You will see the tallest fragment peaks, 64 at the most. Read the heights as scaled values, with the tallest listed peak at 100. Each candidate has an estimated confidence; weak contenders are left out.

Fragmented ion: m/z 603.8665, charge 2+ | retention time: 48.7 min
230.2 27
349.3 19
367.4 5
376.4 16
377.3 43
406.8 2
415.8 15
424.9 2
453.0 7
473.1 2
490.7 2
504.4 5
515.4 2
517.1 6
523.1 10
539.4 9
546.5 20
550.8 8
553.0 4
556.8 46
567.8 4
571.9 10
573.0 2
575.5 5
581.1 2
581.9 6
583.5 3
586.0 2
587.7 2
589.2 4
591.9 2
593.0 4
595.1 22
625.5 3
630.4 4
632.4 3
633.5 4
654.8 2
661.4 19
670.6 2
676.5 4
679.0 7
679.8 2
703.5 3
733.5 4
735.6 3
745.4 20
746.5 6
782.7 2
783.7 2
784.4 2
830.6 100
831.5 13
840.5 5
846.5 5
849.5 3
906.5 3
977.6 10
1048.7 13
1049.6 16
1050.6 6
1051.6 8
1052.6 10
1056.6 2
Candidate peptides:
1) (+229.16)-FPGTAQK(+229.16)	almost certain, 98%
Mods: a TMT 6/10/11-plex tag on the N-terminus and a TMT 6/10/11-plex tag on K7
Theoretical neutral mass: 1205.7174 Da
Error: +0.9 ppm
Explained intensity: 40%
Backbone bonds with an ion: 6 of 6
From protein: Tumor necrosis factor receptor superfamily member 8 (TNFRSF8, P28908)
Protein positions: 139-145
Neutral mass: 1205.718 Da
Explained peaks: 349.3 a1 | 376.4 y1 | 377.3 b1 | 415.8 y6(2+) | 504.4 y2 | 575.5 y3 | 595.1 precursor-18(2+) | 632.4 b4 | 676.5 y4 | 703.5 b5 | 733.5 y5 | 830.6 y6

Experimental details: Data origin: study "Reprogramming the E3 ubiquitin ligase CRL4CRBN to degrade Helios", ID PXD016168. Source organism: Homo sapiens. Recorded for this sample: run type: fraction series; strain: Jurkat; material: cells; health: T-cell acute lymphoblastic leukemia cell line; time: 4 hours; tmt channels: vehicle (DMSO) x3, ALV1 1 µM, ALV2 1 µM; fraction: 24. The proteins underwent trypsin digestion. Spectra from Orbitrap Fusion Lumos, fragmentation method CID. MS2 resolution: low (0.5 m/z tolerance).